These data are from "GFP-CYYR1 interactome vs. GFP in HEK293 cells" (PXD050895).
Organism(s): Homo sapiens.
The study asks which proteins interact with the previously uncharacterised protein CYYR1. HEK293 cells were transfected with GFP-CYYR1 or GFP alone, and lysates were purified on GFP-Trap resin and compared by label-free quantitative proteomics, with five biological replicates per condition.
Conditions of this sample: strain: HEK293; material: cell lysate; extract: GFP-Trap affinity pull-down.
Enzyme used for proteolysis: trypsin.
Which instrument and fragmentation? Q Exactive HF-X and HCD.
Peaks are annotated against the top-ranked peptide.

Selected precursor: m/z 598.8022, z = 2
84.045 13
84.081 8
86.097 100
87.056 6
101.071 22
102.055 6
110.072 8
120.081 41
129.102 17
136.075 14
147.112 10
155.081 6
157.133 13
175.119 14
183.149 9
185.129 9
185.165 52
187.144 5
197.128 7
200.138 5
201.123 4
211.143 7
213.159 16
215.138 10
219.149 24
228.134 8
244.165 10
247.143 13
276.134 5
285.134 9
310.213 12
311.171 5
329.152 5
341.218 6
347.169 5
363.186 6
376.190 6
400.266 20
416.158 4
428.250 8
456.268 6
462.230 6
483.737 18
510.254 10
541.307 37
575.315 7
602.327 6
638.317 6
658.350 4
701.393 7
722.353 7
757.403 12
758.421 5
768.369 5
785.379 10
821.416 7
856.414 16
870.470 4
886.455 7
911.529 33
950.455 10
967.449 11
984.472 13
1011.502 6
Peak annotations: 84.045 is immonium E-H2O, 86.097 is immonium L/I, 102.055 is immonium E, 120.081 is immonium F, 175.119 is y1, 219.149 is a2, 247.143 is b2, 376.190 is b3, 462.230 is y4, 575.315 is y5, 658.350 is y6-CH4SO, 722.353 is y6, 821.416 is y7, 950.455 is y8
Top hit: VFEVM[+15.9949]LATDR
P(correct): 0.99
Modified residues: oxidation on M5
Protein match: Protein-L-isoaspartate(D-aspartate) O-methyltransferase (PCMT1, P22061)
Species: Homo sapiens
Probable second peptide in the scan: LVQAFQFTDK (2+, m/z 598.82): 147.112 is y1, 213.159 is b2, 341.218 is b3, 363.186 is y3, 510.254 is y4, 638.317 is y5, 785.379 is y6, 856.414 is y7, 984.472 is y8